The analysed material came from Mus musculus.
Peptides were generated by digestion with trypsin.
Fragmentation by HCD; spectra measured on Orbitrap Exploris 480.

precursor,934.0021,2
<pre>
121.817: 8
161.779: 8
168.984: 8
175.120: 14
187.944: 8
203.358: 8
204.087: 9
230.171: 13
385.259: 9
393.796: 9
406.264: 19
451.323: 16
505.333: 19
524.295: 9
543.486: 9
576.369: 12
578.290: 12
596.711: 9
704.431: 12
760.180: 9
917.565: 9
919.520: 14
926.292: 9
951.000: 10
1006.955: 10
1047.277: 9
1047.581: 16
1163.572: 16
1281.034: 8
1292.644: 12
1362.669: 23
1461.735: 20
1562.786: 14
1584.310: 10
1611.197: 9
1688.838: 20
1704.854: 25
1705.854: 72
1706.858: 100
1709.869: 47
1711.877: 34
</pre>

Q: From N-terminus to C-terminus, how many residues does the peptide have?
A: Peptide length = 14 residues.

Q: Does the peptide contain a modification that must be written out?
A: Yes, namely a TMTpro tag on the N-terminus.

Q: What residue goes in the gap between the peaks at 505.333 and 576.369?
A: The peaks are 71.036 apart, matching alanine (A) with residue mass 71.037.

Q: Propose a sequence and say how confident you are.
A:
- [TMTpro]-TVAQSQQLETSSQR	high

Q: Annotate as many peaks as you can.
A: y1 175.120, b1 406.264, b2 505.333, b3 576.369, y5 578.290, b4 704.431, b6 919.520, b7 1047.581, y10 1163.572, y12 1362.669, y13 1461.735

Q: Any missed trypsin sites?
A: No site was missed.